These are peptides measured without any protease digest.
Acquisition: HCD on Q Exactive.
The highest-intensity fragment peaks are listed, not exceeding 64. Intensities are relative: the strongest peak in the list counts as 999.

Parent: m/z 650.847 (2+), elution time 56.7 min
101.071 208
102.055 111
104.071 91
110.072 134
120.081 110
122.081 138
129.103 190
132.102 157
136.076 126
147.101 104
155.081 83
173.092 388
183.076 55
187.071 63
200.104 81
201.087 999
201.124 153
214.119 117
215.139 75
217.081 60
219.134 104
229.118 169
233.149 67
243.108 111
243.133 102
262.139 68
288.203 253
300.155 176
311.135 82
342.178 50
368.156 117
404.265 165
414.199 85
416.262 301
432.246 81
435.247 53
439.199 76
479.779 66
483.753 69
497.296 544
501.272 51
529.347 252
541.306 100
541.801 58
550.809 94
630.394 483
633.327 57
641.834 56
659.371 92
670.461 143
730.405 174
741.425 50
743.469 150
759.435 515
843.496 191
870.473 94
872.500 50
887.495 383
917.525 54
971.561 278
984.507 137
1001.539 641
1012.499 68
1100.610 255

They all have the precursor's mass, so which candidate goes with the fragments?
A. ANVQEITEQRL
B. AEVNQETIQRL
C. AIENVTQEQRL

It is B, AEVNQETIQRL.

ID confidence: 0.99
Assignments: [(101.071, "immonium Q"), (102.055, "immonium E"), (132.102, "y1"), (173.092, "a2"), (183.076, "b2-H2O"), (201.087, "b2"), (201.124, "internal EV-CO"), (214.119, "internal VN"), (215.139, "internal TI"), (229.118, "internal EV"), (243.108, "internal NQ"), (288.203, "y2"), (300.155, "b3"), (342.178, "internal VNQ"), (414.199, "b4"), (416.262, "y3"), (435.247, "y7-H2O++"), (501.272, "y8++"), (529.347, "y4"), (541.801, "y9-H2O++"), (550.809, "y9++"), (630.394, "y5"), (741.425, "y6-H2O"), (759.435, "y6"), (870.473, "y7-NH3"), (887.495, "y7"), (984.507, "y8-NH3"), (1001.539, "y8"), (1100.610, "y9")]